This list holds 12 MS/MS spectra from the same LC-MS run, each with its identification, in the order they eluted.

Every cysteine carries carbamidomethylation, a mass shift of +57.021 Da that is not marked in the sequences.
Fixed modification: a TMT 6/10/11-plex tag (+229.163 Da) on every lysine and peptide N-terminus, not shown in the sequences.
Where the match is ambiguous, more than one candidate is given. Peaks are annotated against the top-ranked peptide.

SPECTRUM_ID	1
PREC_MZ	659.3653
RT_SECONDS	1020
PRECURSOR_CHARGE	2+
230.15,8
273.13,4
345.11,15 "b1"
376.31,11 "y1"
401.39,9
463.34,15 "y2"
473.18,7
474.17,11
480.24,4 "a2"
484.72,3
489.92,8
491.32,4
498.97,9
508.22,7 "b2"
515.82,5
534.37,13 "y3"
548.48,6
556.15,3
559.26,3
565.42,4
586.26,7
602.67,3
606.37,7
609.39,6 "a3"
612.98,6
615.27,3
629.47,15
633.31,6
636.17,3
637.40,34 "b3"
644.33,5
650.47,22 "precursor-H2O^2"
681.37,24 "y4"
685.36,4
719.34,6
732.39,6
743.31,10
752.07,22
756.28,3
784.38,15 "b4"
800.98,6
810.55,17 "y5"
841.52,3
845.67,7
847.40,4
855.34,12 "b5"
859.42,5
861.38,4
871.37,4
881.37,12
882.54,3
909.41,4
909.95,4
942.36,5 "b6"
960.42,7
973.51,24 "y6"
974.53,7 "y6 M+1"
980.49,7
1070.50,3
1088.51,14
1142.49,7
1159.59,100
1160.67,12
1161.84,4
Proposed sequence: DYEFASK 99%

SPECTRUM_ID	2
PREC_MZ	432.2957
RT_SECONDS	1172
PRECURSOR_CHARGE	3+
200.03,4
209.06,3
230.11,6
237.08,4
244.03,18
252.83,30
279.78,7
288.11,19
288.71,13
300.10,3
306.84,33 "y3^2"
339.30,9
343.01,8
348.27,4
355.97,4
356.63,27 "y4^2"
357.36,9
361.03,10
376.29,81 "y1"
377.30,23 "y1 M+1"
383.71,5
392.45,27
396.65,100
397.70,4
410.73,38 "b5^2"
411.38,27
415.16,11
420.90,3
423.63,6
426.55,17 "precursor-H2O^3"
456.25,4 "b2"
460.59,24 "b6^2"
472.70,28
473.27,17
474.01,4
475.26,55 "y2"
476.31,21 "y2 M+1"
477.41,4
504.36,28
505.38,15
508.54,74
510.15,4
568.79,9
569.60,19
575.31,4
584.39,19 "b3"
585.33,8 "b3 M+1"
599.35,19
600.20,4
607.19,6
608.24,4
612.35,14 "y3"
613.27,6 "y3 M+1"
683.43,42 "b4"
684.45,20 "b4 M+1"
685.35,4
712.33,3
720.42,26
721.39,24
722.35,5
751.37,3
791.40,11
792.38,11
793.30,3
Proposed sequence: IIQVHVK 99%

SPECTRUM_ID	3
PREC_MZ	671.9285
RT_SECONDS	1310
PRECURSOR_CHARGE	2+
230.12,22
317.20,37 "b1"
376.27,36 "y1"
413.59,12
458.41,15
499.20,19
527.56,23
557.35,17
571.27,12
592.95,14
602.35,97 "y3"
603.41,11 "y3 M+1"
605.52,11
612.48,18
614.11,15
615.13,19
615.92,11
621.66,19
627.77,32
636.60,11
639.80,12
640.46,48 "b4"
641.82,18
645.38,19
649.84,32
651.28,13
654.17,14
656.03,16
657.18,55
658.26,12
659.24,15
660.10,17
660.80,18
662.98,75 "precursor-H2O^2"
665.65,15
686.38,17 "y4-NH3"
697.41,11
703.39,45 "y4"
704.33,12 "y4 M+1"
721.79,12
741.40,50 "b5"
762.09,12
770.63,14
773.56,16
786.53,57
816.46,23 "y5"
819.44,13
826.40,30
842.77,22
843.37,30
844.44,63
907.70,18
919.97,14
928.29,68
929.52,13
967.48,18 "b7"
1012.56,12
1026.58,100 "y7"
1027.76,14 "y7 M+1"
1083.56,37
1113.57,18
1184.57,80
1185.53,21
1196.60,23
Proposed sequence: SPLLTPEK 99%

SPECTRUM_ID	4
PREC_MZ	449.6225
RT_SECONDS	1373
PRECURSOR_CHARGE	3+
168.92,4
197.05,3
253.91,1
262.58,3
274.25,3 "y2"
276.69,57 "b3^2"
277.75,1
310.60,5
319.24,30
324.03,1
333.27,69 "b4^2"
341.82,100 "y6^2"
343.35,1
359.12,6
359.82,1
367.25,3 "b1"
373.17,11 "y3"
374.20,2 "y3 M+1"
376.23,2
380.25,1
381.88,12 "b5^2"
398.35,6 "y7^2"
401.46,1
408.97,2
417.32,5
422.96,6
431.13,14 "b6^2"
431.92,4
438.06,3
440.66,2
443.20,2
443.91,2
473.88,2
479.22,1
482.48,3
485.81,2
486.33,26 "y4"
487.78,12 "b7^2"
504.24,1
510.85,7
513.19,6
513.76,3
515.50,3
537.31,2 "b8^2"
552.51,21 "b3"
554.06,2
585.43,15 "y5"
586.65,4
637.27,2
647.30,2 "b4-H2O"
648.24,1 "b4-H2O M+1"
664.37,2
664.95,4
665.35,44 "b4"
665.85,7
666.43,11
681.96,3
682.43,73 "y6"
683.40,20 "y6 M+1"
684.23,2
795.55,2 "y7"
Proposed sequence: HANLPVLVVR 99%

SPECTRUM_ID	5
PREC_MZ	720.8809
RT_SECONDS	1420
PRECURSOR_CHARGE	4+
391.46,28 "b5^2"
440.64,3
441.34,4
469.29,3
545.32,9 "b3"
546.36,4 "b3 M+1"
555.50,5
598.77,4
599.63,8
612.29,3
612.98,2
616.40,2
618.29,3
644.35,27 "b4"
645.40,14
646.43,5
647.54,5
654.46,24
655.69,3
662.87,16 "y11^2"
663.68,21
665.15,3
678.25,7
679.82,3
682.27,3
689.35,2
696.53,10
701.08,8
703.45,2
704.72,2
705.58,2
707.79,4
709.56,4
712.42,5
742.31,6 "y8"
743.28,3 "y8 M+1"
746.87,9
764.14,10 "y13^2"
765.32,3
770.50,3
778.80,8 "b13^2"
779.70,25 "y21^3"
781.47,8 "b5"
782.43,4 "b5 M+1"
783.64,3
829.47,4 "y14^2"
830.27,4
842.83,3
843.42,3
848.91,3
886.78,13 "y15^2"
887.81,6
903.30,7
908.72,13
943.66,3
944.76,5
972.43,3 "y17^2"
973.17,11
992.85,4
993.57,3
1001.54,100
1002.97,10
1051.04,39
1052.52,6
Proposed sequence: ALMVHVGGDNMSDQPKPLGGGGER 99%

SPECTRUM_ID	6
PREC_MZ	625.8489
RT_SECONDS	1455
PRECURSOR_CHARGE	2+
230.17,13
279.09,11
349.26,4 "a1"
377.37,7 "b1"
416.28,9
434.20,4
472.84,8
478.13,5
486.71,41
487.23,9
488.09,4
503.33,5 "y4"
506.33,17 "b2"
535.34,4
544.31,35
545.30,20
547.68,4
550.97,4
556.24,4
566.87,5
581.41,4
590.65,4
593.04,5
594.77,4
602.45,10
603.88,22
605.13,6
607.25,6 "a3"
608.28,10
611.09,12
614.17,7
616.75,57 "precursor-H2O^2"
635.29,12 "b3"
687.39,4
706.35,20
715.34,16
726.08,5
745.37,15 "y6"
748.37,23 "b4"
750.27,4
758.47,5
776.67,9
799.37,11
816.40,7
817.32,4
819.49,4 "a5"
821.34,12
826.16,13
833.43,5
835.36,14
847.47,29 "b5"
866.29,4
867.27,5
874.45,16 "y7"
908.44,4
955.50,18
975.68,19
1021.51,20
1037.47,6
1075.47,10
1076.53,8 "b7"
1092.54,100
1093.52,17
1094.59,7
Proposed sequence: FEELVQTR 90%

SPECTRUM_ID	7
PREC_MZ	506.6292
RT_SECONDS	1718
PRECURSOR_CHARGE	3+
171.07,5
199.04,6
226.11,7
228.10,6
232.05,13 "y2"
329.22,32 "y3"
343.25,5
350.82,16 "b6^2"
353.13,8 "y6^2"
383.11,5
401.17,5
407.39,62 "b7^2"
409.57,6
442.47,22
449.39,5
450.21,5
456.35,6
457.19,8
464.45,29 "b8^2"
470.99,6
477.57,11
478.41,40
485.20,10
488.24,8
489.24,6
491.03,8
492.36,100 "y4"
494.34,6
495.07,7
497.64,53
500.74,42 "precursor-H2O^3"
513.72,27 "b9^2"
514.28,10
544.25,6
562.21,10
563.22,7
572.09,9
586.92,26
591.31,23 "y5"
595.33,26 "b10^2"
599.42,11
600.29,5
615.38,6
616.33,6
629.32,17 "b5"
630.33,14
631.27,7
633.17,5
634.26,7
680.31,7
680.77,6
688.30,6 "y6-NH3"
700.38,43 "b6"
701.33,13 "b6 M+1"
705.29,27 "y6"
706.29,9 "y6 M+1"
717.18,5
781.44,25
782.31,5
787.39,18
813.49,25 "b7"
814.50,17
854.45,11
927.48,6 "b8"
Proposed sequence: ALSGAALNVYPGR 99%

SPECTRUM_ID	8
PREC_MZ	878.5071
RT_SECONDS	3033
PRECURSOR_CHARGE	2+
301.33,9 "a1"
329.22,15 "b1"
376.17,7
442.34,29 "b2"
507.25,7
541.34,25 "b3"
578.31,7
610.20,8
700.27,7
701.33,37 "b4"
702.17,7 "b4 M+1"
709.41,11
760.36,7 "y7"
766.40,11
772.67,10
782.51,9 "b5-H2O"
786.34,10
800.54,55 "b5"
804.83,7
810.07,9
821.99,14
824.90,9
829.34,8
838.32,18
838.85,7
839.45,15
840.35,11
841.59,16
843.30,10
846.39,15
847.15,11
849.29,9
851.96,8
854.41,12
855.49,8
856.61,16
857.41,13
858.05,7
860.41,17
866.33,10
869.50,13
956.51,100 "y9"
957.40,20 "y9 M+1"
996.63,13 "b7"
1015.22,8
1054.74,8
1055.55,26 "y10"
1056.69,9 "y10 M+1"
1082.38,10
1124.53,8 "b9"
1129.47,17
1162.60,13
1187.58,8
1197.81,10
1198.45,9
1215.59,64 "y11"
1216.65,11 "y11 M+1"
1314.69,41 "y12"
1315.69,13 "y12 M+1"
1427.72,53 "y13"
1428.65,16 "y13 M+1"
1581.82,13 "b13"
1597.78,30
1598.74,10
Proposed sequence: VLVCVPVGATQVER 99%

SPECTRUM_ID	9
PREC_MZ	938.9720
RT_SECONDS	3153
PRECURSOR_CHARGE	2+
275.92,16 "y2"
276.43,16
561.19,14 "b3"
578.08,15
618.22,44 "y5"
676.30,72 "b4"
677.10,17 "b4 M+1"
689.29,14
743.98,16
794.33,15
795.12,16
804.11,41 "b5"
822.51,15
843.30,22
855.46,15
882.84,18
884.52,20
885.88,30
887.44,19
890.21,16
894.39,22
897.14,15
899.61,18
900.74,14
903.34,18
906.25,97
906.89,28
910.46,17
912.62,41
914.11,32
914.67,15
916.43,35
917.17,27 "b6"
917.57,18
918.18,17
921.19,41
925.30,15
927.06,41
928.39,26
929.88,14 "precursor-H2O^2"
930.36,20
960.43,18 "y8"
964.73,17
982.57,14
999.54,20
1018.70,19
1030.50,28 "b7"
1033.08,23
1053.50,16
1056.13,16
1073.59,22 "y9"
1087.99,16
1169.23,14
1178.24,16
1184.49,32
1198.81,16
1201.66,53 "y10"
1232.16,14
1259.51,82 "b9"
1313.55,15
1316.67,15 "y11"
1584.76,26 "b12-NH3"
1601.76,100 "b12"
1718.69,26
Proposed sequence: AMEDQIINDLNDTR 99%

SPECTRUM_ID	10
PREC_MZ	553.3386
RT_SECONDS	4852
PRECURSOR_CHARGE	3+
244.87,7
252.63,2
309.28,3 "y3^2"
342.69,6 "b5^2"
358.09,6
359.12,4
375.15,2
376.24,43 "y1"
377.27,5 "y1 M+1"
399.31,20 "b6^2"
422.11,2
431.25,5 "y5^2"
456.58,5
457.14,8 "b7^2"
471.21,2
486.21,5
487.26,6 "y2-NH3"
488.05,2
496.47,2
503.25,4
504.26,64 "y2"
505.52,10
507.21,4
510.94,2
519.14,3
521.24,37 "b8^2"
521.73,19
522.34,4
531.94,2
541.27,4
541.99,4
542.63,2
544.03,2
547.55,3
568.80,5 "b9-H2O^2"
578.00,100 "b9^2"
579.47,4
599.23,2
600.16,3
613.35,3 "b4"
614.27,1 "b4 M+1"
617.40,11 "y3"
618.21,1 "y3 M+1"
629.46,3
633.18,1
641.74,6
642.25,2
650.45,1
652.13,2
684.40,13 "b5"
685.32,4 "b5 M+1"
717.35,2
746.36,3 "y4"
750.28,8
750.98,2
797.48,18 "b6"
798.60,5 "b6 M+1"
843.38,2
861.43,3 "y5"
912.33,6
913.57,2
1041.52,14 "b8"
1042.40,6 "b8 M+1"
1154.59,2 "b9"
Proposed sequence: AIQAALDELQK 99%

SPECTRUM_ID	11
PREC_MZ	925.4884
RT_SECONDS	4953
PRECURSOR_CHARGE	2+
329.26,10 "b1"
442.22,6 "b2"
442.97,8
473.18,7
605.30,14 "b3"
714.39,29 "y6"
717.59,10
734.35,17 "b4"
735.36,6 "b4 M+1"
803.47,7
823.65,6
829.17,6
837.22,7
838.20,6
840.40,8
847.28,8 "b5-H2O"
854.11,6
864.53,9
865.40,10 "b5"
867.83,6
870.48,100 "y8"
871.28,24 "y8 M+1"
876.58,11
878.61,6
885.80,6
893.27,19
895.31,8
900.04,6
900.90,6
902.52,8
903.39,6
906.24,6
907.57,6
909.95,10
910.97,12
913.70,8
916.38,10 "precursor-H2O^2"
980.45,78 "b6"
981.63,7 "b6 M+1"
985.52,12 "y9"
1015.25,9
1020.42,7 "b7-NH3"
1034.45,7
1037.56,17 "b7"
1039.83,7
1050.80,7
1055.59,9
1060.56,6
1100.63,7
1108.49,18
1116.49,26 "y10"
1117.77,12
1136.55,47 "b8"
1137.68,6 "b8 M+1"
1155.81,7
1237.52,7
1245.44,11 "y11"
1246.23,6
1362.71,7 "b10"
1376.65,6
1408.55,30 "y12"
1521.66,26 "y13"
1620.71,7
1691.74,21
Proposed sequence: VLYEMDGVPEELAR 99%

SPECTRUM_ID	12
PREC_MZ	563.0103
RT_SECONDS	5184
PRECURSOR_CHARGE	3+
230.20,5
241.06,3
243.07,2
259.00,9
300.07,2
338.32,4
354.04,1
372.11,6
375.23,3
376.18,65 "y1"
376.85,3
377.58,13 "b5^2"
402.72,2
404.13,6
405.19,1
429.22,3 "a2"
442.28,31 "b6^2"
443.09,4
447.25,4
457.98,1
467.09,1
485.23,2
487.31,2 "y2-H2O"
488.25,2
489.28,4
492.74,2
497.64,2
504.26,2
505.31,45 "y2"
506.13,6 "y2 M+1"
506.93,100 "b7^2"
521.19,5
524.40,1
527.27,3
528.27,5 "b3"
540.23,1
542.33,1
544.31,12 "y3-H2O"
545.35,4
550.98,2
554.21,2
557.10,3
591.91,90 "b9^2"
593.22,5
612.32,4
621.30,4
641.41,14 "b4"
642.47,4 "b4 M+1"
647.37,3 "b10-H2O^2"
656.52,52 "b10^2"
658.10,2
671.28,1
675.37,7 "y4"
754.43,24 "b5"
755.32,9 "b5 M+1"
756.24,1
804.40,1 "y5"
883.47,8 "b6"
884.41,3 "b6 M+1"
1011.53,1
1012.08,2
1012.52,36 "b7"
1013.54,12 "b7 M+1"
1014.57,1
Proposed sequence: NLALLEELGEK 99%

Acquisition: Organism(s): Escherichia coli. The sample: strain: DH5-alpha; material: cell lysate digest; medium: LB broth. Proteins were cut into peptides with trypsin. Acquisition details: instrument Orbitrap Fusion, fragmentation CID. Expect fragment mass errors of up to 0.5 m/z.